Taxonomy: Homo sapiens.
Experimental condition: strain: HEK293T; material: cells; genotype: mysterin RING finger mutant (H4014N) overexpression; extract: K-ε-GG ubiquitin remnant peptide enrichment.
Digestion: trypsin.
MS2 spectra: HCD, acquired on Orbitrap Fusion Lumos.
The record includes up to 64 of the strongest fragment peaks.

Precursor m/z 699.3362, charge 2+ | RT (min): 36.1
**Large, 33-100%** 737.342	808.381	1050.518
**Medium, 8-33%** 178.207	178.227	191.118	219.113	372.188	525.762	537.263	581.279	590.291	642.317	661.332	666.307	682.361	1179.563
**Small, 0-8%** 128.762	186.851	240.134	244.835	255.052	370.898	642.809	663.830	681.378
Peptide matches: {"AFEK(gg)AAESTSSR": "99%"}
Mods: a diglycine remnant of ubiquitin on K4 | Monoisotopic mass: 1396.6583 Da | Precursor error: -0.3 ppm | Intensity explained: 76% | Taxon: Homo sapiens | Residues whose order the peaks leave open: A1-F2, S8-R12
Assigned peaks: 191.12: a2; 219.11: b2; 372.19: internal EK(gg); 525.76: y9^2; 537.26: y5; 581.28: y10-18^2; 590.29: b4; 661.33: b5; 666.31: y6; 737.34: y7; 808.38: y8; 1050.52: y9; 1179.56: y10